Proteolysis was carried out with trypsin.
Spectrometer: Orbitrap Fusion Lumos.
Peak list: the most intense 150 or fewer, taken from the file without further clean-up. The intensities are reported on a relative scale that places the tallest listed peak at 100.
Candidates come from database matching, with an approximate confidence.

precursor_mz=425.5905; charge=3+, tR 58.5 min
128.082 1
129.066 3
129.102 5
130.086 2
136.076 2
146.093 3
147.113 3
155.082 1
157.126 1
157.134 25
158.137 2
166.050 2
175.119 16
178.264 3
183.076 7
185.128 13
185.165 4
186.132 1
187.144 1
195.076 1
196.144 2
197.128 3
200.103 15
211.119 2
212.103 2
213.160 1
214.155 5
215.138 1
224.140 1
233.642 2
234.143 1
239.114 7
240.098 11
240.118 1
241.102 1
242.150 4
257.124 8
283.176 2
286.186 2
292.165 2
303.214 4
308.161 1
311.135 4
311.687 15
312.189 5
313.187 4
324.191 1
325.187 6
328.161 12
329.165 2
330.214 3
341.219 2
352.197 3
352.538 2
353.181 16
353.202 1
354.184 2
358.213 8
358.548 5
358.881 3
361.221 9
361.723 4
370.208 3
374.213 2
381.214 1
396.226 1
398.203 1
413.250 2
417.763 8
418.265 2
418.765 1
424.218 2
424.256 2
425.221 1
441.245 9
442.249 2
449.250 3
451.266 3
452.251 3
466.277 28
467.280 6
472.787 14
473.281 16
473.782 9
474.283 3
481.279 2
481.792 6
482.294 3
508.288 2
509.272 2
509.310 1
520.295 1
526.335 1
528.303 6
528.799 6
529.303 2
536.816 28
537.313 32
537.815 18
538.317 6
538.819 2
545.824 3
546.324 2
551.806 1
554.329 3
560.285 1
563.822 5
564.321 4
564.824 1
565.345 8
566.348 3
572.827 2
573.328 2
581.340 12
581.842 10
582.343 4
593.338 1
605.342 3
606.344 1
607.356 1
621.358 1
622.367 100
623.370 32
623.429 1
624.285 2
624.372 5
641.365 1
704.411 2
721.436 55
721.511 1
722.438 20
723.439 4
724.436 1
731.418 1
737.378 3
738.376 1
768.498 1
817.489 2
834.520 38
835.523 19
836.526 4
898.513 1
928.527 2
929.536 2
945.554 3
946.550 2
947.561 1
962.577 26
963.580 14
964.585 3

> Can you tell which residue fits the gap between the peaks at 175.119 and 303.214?
The step is 128.095; lysine (K) has residue mass 128.095 and matches it.

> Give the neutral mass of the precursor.
1273.750 Da; that is (m/z − 1.00728) times 3.

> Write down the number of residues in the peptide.
11 residues long.

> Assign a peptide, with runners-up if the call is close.
LAQQLVGVYKR
Probability: 99%

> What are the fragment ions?
136.08 -> imm. Y, 157.13 -> a2, 158.14 -> a2 isotope, 175.12 -> y1, 185.13 -> b2, 185.17 -> int. LV-CO, 186.13 -> b2 isotope, 200.10 -> int. AQ, 213.16 -> int. LV, 214.16 -> int. QL-CO, 233.64 -> y3++, 234.14 -> y3++ isotope, 242.15 -> int. QL, 257.12 -> int. QQ, 283.18 -> y4++, 286.19 -> y2-NH3, 292.17 -> int. YK, 303.21 -> y2, 311.69 -> y5++, 312.19 -> y5++ isotope, 313.19 -> b3, 328.16 -> int. AQQ, 329.17 -> int. AQQ isotope, 341.22 -> int. QLV, 361.22 -> y6++, 361.72 -> y6++ isotope, 370.21 -> int. QQL, 413.25 -> a4, 417.76 -> y7++, 418.27 -> y7++ isotope, 418.77 -> y7++ 2nd isotope, 441.25 -> b4, 442.25 -> b4 isotope, 449.25 -> y3-NH3, 466.28 -> y3, 467.28 -> y3 isotope, 473.28 -> y8-NH3++, 473.78 -> y8-NH3++ isotope, 474.28 -> y8-NH3++ 2nd isotope, 481.79 -> y8++, 482.29 -> y8++ isotope, 526.34 -> a5, 545.82 -> y9++, 546.32 -> y9++ isotope, 554.33 -> b5, 565.35 -> y4, 566.35 -> y4 isotope, 572.83 -> y10-NH3++, 573.33 -> y10-NH3++ isotope, 581.34 -> y10++, 581.84 -> y10++ isotope, 582.34 -> y10++ 2nd isotope, 605.34 -> y5-NH3, 606.34 -> y5-NH3 isotope, 622.37 -> y5, 623.37 -> y5 isotope, 624.37 -> y5 2nd isotope, 704.41 -> y6-NH3, 721.44 -> y6, 722.44 -> y6 isotope, 723.44 -> y6 2nd isotope, 724.44 -> y6 3rd isotope, 817.49 -> y7-NH3, 834.52 -> y7, 835.52 -> y7 isotope, 836.53 -> y7 2nd isotope, 945.55 -> y8-NH3, 946.55 -> y8-NH3 isotope, 947.56 -> y8-NH3 2nd isotope, 962.58 -> y8, 963.58 -> y8 isotope, 964.59 -> y8 2nd isotope

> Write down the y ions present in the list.
y1, y2, y3, y4, y5, y6, y7, y8, y9 and y10.

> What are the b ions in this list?
b2, b3, b4 and b5.

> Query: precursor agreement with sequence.
The calculated m/z is 425.5908, so the error is -0.8 ppm.

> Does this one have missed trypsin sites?
The number of missed sites is 1: after K10.